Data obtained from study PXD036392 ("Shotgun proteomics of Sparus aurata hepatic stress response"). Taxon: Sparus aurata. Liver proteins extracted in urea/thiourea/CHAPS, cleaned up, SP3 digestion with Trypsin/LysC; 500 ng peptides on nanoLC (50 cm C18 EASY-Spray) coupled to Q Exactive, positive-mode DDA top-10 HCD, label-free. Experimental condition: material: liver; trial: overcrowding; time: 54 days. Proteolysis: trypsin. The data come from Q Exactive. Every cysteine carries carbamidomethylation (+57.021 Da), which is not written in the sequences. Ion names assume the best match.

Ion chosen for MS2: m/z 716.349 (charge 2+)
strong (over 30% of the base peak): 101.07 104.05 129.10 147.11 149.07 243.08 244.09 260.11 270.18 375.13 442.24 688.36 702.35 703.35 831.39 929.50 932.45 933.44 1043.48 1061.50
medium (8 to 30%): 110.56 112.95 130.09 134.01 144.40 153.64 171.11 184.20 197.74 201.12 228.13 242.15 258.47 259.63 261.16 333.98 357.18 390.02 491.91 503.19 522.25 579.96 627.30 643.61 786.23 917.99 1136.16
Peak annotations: 101.07 Q immonium | 104.05 M immonium | 129.10 y1-H2O | 130.09 y1-NH3 | 147.11 y1 | 243.08 b2-NH3 | 260.11 b2 | 261.16 y2 | 357.18 int(DQL) | 375.13 b3 | 503.19 b4 | 688.36 y6 | 929.50 y8
Rank 1: MQDQLQAQDLNK
Reliability: near certain, 99%
Other contenders: n/a
Modified residues: none
Elemental formula: C58H98N18O22S
Monoisotopic mass: 1430.6824 Da
Bonds covered: 6 of 11
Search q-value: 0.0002
Protein match: EH-domain containing 3 (EHD3, A0A671X5F6)